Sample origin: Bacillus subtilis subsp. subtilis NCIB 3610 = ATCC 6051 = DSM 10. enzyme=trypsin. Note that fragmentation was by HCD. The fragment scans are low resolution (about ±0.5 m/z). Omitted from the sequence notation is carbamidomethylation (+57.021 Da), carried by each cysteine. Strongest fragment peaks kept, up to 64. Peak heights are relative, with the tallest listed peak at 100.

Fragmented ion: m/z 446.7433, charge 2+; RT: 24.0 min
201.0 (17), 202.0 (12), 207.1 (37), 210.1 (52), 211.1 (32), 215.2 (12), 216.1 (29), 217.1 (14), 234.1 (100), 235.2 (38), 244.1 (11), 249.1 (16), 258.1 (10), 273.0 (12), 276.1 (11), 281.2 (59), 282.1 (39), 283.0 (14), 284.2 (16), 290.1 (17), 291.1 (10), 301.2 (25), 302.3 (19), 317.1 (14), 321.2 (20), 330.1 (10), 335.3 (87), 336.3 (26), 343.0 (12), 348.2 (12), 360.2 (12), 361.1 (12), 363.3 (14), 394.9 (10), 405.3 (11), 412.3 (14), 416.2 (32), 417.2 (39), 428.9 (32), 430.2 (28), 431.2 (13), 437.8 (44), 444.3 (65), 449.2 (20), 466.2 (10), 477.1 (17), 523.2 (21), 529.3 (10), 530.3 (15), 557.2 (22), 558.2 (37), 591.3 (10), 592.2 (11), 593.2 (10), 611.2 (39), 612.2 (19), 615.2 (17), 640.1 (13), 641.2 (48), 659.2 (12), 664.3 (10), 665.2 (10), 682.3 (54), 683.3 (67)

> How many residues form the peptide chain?
Its length is 8 residues.

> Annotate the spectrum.
y2 at 234.1, y3 at 335.3, y5 at 611.2, y6 at 682.3, b5 at 558.2, y6-H2O at 664.3, p-H2O++ at 437.8, y5 isotope at 612.2

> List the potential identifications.
* (-17.03)-QVAYLTSK, 0.98

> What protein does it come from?
SPbeta prophage-derived stress response protein SCP1 (yorD, P68575), residues 92 to 99.